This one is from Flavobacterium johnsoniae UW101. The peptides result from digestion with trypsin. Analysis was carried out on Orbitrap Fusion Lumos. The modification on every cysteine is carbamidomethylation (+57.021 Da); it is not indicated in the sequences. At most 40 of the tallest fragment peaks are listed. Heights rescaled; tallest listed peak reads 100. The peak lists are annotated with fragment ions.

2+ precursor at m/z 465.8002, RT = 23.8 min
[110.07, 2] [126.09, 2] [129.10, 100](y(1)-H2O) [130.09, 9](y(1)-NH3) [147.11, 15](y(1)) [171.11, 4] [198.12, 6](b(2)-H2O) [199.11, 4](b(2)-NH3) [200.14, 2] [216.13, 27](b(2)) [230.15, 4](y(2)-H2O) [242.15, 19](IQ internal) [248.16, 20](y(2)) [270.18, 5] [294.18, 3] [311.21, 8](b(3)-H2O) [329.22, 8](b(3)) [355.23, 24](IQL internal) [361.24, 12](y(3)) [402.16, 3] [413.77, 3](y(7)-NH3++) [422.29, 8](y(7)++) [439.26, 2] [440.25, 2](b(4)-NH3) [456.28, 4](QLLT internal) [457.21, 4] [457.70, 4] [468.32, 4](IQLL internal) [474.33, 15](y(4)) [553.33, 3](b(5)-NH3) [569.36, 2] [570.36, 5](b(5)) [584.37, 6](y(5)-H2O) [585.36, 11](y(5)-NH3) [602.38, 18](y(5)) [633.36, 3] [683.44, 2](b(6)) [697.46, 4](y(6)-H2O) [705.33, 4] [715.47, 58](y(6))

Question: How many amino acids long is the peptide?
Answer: 8 residues.

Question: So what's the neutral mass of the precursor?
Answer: 929.586 Da [(m/z − 1.00728) × 2].

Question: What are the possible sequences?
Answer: SKIQLLTK, 99%

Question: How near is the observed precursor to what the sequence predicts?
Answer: The computed m/z is 465.8028; the error is therefore -5.5 ppm.

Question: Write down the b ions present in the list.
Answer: b2, b3, b5 and b6.

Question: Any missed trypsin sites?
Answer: 1, namely after K2.

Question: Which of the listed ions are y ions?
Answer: y1, y2, y3, y4, y5, y6 and y7.